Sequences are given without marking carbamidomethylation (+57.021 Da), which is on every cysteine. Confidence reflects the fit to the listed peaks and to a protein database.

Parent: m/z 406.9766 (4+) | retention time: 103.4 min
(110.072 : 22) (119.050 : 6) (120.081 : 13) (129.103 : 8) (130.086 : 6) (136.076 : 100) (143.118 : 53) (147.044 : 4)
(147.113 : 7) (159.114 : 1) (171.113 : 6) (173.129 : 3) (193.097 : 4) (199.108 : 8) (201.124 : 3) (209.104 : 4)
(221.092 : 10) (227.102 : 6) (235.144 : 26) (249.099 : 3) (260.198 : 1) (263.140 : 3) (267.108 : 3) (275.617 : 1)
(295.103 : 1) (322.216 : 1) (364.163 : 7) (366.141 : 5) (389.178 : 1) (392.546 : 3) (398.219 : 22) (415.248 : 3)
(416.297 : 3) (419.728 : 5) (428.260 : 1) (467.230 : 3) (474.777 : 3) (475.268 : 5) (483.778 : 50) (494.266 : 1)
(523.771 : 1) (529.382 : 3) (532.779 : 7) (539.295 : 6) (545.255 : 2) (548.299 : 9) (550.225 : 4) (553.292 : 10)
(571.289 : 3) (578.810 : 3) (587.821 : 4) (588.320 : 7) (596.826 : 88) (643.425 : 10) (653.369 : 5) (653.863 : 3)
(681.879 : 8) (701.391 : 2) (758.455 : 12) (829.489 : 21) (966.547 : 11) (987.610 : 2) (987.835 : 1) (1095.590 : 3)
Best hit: VYGIPEHADNLRLK
Match confidence: 0.99
Alternative assignments: -
Calculated monoisotopic mass: 1623.8733 Da; Intensity explained: 85%; Source protein: Neutral alpha-glucosidase AB (GANAB, Q14697)
Peak identities: H immonium = 110.072, y1-H2O = 129.103, y1-NH3 = 130.086, Y immonium = 136.076, int(GI-CO) = 143.118, y1 = 147.113, int(GI) = 171.113, int(YG-CO) = 193.097, int(PE-CO) = 199.108, int(HA) = 209.104, int(YG) = 221.092, int(PE) = 227.102, a2 = 235.144, int(EH-H2O) = 249.099, y2 = 260.198, b2 = 263.140, int(EH) = 267.108, y5²⁺ = 322.216, int(PEH) = 364.163, y10³⁺ = 398.219, y7²⁺ = 415.248, y3 = 416.297, y8-H2O²⁺ = 474.777, y8-NH3²⁺ = 475.268, y8²⁺ = 483.778, y4 = 529.382, y9-H2O²⁺ = 539.295, y9²⁺ = 548.299, int(PEHAD) = 550.225, y10-H2O²⁺ = 587.821, y10²⁺ = 596.826, y5 = 643.425, y11²⁺ = 653.369, y12²⁺ = 681.879, y6 = 758.455, y7 = 829.489, y8 = 966.547, y9 = 1095.590

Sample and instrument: Derived from Homo sapiens. MS2 fragmentation method: HCD.